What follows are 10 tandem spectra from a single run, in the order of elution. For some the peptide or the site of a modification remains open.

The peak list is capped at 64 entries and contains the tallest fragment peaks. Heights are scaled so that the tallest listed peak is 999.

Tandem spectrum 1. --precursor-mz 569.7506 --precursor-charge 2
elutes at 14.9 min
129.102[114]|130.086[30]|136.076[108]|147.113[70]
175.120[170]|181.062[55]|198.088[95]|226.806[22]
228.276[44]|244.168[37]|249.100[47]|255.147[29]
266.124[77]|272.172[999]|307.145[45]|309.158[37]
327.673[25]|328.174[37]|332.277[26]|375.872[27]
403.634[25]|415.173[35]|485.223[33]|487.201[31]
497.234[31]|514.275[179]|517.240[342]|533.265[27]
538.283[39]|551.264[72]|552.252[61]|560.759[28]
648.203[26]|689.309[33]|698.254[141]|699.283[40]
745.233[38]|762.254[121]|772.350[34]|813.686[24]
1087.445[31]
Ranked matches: no reliable match
Neutral mass: 1137.487 Da

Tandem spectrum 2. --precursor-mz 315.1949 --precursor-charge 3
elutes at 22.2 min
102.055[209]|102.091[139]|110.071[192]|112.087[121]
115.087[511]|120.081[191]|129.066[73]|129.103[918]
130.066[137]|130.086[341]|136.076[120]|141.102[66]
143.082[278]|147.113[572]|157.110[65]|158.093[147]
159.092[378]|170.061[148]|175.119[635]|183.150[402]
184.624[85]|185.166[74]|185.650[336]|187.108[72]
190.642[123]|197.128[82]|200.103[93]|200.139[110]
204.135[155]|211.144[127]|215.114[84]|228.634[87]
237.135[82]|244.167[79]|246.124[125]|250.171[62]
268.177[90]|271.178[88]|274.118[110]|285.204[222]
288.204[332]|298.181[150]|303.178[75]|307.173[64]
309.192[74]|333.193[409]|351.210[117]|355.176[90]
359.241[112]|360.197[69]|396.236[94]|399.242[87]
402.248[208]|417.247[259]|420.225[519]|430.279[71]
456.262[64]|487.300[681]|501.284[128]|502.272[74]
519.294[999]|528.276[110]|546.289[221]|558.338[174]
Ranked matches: {"KRLEELR": 0.75, "RKLEEIR": 0.15}
More than one peptide fits the precursor and some of the fragments.
Neutral mass: 942.563 Da
Annotation under the best match:
102.055[209] "immonium E"|102.091[139] "none"|110.071[192] "none"|112.087[121] "immonium R-NH3"
115.087[511] "none"|120.081[191] "none"|129.066[73] "none"|129.103[918] "none"
130.066[137] "none"|130.086[341] "none"|136.076[120] "none"|141.102[66] "none"
143.082[278] "none"|147.113[572] "none"|157.110[65] "y1-H2O+"|158.093[147] "y1-NH3+"
159.092[378] "none"|170.061[148] "none"|175.119[635] "y1+"|183.150[402] "none"
184.624[85] "none"|185.166[74] "none"|185.650[336] "none"|187.108[72] "none"
190.642[123] "b3-H2O++"|197.128[82] "none"|200.103[93] "none"|200.139[110] "none"
204.135[155] "none"|211.144[127] "none"|215.114[84] "none"|228.634[87] "none"
237.135[82] "none"|244.167[79] "none"|246.124[125] "none"|250.171[62] "none"
268.177[90] "b2-NH3+"|271.178[88] "y2-NH3+"|274.118[110] "none"|285.204[222] "b2+"
288.204[332] "y2+"|298.181[150] "none"|303.178[75] "none"|307.173[64] "none"
309.192[74] "precursor-H2O+++"|333.193[409] "none"|351.210[117] "none"|355.176[90] "none"
359.241[112] "none"|360.197[69] "none"|396.236[94] "none"|399.242[87] "none"
402.248[208] "none"|417.247[259] "y3+"|420.225[519] "none"|430.279[71] "none"
456.262[64] "none"|487.300[681] "none"|501.284[128] "none"|502.272[74] "none"
519.294[999] "none"|528.276[110] "y4-H2O+"|546.289[221] "y4+"|558.338[174] "none"

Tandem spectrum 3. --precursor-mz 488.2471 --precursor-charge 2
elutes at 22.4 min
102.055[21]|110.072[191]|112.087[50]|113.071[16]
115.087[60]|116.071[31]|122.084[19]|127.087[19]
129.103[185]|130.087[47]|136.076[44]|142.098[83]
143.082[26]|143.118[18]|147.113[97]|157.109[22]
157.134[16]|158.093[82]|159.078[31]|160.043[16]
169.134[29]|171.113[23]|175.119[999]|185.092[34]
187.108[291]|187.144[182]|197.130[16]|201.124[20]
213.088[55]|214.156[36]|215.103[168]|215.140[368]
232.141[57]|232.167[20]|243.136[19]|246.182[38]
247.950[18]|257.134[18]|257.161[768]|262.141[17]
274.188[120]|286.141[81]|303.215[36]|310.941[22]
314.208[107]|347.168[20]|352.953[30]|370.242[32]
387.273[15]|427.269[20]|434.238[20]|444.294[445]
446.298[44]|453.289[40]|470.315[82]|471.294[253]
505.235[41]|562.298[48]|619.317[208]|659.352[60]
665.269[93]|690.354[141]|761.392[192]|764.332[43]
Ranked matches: {"DVAAGGATGTR": 0.90}
Theoretical neutral mass: 974.4781 Da | Bond coverage: 6 of 10 | Neutral mass: 974.480 Da
Annotation:
102.055[21] "none"|110.072[191] "none"|112.087[50] "immonium R-NH3"|113.071[16] "none"
115.087[60] "none"|116.071[31] "none"|122.084[19] "none"|127.087[19] "none"
129.103[185] "none"|130.087[47] "none"|136.076[44] "none"|142.098[83] "none"
143.082[26] "none"|143.118[18] "none"|147.113[97] "none"|157.109[22] "y1-H2O+"
157.134[16] "none"|158.093[82] "y1-NH3+"|159.078[31] "none"|160.043[16] "none"
169.134[29] "none"|171.113[23] "none"|175.119[999] "y1+"|185.092[34] "none"
187.108[291] "a2+"|187.144[182] "none"|197.130[16] "none"|201.124[20] "none"
213.088[55] "none"|214.156[36] "none"|215.103[168] "b2+"|215.140[368] "none"
232.141[57] "none"|232.167[20] "none"|243.136[19] "none"|246.182[38] "none"
247.950[18] "none"|257.134[18] "none"|257.161[768] "none"|262.141[17] "none"
274.188[120] "none"|286.141[81] "b3+"|303.215[36] "none"|310.941[22] "none"
314.208[107] "none"|347.168[20] "none"|352.953[30] "none"|370.242[32] "none"
387.273[15] "none"|427.269[20] "none"|434.238[20] "y4+"|444.294[445] "none"
446.298[44] "none"|453.289[40] "none"|470.315[82] "none"|471.294[253] "none"
505.235[41] "none"|562.298[48] "y6+"|619.317[208] "y7+"|659.352[60] "none"
665.269[93] "none"|690.354[141] "y8+"|761.392[192] "y9+"|764.332[43] "none"

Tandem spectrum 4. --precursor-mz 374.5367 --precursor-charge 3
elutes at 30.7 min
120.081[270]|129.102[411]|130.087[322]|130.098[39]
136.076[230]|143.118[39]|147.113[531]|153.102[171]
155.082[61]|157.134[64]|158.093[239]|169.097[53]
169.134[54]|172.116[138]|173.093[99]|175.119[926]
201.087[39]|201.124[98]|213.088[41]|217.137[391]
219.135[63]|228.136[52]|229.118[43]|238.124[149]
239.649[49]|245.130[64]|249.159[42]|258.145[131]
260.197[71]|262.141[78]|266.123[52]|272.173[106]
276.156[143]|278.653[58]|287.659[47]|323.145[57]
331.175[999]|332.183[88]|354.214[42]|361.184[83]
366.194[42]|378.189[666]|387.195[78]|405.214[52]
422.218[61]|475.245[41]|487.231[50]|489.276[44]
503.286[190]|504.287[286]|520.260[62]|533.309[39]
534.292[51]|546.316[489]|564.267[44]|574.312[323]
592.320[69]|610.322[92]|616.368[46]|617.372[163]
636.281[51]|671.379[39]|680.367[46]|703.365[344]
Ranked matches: {"NKFASAENLK": 0.40}
Neutral mass: 1120.588 Da
Annotation:
120.081[270] "immonium F"|129.102[411] "y1-H2O+"|130.087[322] "y1-NH3+"|130.098[39] "none"
136.076[230] "none"|143.118[39] "none"|147.113[531] "y1+"|153.102[171] "none"
155.082[61] "none"|157.134[64] "none"|158.093[239] "none"|169.097[53] "none"
169.134[54] "none"|172.116[138] "none"|173.093[99] "none"|175.119[926] "none"
201.087[39] "none"|201.124[98] "none"|213.088[41] "none"|217.137[391] "none"
219.135[63] "none"|228.136[52] "none"|229.118[43] "none"|238.124[149] "none"
239.649[49] "none"|245.130[64] "none"|249.159[42] "none"|258.145[131] "none"
260.197[71] "y2+"|262.141[78] "none"|266.123[52] "none"|272.173[106] "none"
276.156[143] "none"|278.653[58] "y5-H2O++"|287.659[47] "y5++"|323.145[57] "none"
331.175[999] "y6++"|332.183[88] "none"|354.214[42] "none"|361.184[83] "none"
366.194[42] "none"|378.189[666] "none"|387.195[78] "none"|405.214[52] "none"
422.218[61] "none"|475.245[41] "none"|487.231[50] "none"|489.276[44] "none"
503.286[190] "y4+"|504.287[286] "y9++"|520.260[62] "none"|533.309[39] "none"
534.292[51] "none"|546.316[489] "none"|564.267[44] "none"|574.312[323] "y5+"
592.320[69] "none"|610.322[92] "none"|616.368[46] "none"|617.372[163] "none"
636.281[51] "none"|671.379[39] "none"|680.367[46] "none"|703.365[344] "none"

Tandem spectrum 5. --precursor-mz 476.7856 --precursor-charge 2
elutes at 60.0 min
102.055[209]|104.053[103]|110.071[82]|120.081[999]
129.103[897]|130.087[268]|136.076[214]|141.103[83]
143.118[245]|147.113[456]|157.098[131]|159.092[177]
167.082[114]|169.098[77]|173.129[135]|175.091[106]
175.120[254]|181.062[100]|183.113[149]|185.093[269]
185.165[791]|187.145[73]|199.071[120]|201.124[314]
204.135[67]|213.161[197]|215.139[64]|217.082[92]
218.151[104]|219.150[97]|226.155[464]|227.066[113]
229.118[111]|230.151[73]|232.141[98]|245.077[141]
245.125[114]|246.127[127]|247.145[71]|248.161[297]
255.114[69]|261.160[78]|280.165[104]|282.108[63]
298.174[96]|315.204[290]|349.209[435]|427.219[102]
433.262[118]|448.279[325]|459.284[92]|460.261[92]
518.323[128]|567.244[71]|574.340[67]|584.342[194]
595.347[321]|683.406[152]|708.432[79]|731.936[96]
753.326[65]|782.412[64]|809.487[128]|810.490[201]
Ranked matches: none found
Neutral mass: 951.557 Da

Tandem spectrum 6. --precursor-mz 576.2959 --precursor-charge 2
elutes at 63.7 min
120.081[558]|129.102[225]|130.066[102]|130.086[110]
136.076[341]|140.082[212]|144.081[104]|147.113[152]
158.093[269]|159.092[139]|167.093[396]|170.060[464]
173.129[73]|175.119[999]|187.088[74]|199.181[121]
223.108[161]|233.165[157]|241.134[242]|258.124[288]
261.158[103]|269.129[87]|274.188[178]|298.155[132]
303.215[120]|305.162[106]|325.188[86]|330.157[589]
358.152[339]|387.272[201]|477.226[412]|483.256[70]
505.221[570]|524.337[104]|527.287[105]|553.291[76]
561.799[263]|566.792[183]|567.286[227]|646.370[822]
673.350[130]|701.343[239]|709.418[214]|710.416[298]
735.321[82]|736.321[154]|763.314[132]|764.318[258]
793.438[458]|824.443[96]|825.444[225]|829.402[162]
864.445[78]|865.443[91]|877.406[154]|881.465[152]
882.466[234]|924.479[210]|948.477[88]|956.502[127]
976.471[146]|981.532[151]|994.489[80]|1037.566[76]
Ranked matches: no peptide assigned
Neutral mass: 1150.577 Da

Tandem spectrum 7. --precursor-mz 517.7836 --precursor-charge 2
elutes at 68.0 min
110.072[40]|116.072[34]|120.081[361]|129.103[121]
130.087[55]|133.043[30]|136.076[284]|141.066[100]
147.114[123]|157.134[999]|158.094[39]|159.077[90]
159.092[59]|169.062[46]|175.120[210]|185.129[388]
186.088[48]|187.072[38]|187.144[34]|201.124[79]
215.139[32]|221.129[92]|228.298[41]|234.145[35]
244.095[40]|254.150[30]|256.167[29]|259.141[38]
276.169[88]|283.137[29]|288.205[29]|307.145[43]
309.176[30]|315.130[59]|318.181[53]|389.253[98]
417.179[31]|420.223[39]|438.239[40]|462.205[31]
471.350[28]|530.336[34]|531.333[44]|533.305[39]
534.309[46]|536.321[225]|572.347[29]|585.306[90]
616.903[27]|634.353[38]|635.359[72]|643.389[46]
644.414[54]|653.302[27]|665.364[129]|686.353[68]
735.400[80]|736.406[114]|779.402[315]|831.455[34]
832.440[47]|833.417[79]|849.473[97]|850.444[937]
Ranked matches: {"AIANEFLTR": 0.98}
Theoretical neutral mass: 1033.5556 Da | Bond coverage: 7 of 8 | Neutral mass: 1033.553 Da
Annotation:
110.072[40] "none"|116.072[34] "none"|120.081[361] "immonium F"|129.103[121] "none"
130.087[55] "none"|133.043[30] "none"|136.076[284] "none"|141.066[100] "none"
147.114[123] "none"|157.134[999] "a2+"|158.094[39] "y1-NH3+"|159.077[90] "none"
159.092[59] "none"|169.062[46] "none"|175.120[210] "y1+"|185.129[388] "b2+"
186.088[48] "internal AN"|187.072[38] "none"|187.144[34] "internal LT-CO"|201.124[79] "none"
215.139[32] "internal LT"|221.129[92] "none"|228.298[41] "none"|234.145[35] "none"
244.095[40] "internal NE"|254.150[30] "none"|256.167[29] "b3+"|259.141[38] "y2-NH3+"
276.169[88] "y2+"|283.137[29] "none"|288.205[29] "none"|307.145[43] "none"
309.176[30] "none"|315.130[59] "internal ANE"|318.181[53] "none"|389.253[98] "y3+"
417.179[31] "none"|420.223[39] "none"|438.239[40] "none"|462.205[31] "none"
471.350[28] "none"|530.336[34] "none"|531.333[44] "none"|533.305[39] "none"
534.309[46] "none"|536.321[225] "y4+"|572.347[29] "none"|585.306[90] "none"
616.903[27] "none"|634.353[38] "none"|635.359[72] "none"|643.389[46] "none"
644.414[54] "none"|653.302[27] "none"|665.364[129] "y5+"|686.353[68] "none"
735.400[80] "none"|736.406[114] "none"|779.402[315] "y6+"|831.455[34] "none"
832.440[47] "y7-H2O+"|833.417[79] "y7-NH3+"|849.473[97] "none"|850.444[937] "y7+"

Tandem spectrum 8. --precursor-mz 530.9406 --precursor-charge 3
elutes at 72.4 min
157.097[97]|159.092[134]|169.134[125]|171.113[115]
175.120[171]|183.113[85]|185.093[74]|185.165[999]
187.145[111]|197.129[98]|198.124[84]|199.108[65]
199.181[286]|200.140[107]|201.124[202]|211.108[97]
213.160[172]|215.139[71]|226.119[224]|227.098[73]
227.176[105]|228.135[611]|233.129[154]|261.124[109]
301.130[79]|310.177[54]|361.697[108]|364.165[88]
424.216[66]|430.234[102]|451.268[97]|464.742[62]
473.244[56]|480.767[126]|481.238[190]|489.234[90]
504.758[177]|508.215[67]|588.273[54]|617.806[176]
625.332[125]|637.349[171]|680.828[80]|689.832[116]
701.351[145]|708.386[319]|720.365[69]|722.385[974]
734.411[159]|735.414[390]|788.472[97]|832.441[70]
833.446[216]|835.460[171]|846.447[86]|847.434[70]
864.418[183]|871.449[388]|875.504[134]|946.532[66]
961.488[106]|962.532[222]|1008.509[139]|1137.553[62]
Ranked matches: unknown
Neutral mass: 1589.800 Da

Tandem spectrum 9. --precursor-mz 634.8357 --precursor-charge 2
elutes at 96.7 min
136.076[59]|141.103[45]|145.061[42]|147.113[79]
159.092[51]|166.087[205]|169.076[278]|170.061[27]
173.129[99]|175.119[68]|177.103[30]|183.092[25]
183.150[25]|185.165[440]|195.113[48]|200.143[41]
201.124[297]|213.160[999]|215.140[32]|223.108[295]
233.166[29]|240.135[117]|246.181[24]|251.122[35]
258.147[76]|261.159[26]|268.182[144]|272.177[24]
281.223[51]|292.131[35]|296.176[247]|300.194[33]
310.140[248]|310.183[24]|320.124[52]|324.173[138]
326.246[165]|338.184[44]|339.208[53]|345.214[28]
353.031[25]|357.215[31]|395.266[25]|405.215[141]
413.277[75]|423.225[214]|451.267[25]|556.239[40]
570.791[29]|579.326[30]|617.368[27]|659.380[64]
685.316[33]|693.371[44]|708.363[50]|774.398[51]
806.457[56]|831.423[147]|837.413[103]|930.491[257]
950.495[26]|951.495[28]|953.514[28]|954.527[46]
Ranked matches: unassigned
Neutral mass: 1267.657 Da

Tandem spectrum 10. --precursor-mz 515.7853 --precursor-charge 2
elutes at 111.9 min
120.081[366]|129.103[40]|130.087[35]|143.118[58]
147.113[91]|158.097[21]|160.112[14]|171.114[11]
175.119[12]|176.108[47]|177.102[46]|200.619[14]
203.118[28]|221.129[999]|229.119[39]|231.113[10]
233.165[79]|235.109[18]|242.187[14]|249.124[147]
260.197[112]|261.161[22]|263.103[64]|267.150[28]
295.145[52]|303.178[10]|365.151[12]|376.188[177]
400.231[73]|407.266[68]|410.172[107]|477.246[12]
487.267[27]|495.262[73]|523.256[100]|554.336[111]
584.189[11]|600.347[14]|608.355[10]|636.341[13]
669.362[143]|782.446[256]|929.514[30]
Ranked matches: {"TFIDFFIK": 0.99}
Theoretical neutral mass: 1029.5535 Da | Bond coverage: 7 of 7 | From protein: Alanine--tRNA ligase, cytoplasmic (P21894) | Location: 13-20 | Neutral mass: 1029.556 Da
Annotation:
120.081[366] "immonium F"|129.103[40] "y1-H2O+"|130.087[35] "y1-NH3+"|143.118[58] "none"
147.113[91] "y1+"|158.097[21] "none"|160.112[14] "none"|171.114[11] "none"
175.119[12] "none"|176.108[47] "none"|177.102[46] "none"|200.619[14] "none"
203.118[28] "none"|221.129[999] "a2+"|229.119[39] "internal ID"|231.113[10] "b2-H2O+"
233.165[79] "internal FI-CO"|235.109[18] "internal DF-CO"|242.187[14] "y2-H2O+"|249.124[147] "b2+"
260.197[112] "y2+"|261.161[22] "internal FI"|263.103[64] "internal DF"|267.150[28] "internal FF-CO"
295.145[52] "internal FF"|303.178[10] "none"|365.151[12] "none"|376.188[177] "internal FID"
400.231[73] "none"|407.266[68] "y3+"|410.172[107] "internal DFF"|477.246[12] "none"
487.267[27] "none"|495.262[73] "none"|523.256[100] "internal FIDF"|554.336[111] "y4+"
584.189[11] "none"|600.347[14] "none"|608.355[10] "none"|636.341[13] "none"
669.362[143] "y5+"|782.446[256] "y6+"|929.514[30] "y7+"

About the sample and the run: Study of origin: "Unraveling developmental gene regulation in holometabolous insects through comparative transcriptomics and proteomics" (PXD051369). The analysed material came from Bombyx mori. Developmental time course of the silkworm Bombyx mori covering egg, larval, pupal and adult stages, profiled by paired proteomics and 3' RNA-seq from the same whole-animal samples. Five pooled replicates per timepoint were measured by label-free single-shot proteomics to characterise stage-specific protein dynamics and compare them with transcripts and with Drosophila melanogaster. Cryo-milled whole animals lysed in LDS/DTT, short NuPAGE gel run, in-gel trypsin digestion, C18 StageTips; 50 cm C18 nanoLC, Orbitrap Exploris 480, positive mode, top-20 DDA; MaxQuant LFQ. Sample conditions: material: whole animal; time: pupa, day 3 post-pupation; stage: pupa. Protease for the digest: trypsin. Acquired on Orbitrap Exploris 480 with HCD.